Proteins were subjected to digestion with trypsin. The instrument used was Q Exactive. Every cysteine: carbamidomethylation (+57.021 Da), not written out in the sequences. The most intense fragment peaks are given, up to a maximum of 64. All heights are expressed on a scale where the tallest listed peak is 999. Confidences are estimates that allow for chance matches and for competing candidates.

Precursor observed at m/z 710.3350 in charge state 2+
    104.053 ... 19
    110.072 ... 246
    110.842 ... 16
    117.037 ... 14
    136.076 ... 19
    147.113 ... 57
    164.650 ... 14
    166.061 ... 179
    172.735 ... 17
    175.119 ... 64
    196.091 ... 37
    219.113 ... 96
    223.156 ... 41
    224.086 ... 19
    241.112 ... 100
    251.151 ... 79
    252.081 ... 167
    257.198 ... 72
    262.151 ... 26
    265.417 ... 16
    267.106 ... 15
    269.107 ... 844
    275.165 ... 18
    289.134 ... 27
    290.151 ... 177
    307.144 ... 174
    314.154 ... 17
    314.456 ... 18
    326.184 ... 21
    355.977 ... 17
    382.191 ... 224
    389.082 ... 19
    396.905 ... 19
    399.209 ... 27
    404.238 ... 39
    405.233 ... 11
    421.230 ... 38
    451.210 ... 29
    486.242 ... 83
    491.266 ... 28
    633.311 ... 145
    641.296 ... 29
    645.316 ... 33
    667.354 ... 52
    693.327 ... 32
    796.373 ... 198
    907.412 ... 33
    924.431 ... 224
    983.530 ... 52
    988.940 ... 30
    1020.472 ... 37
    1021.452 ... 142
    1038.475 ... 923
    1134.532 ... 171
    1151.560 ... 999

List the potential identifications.
MHLNQYFSHSR 99%

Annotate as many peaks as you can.
104.053 (imm M) | 110.072 (imm H) | 136.076 (imm Y) | 175.119 (y1) | 223.156 (int HL-CO) | 241.112 (a2) | 251.151 (int HL) | 262.151 (y2) | 269.107 (b2) | 382.191 (b3) | 399.209 (y3) | 486.242 (y4) | 633.311 (y5) | 796.373 (y6) | 907.412 (y7-NH3) | 924.431 (y7) | 1020.472 (y8-H2O) | 1021.452 (b8) | 1038.475 (y8) | 1134.532 (y9-NH3) | 1151.560 (y9)

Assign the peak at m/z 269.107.
For m/z 269.107, the assignment is b2: the first 2 residues (MH), charge 1+.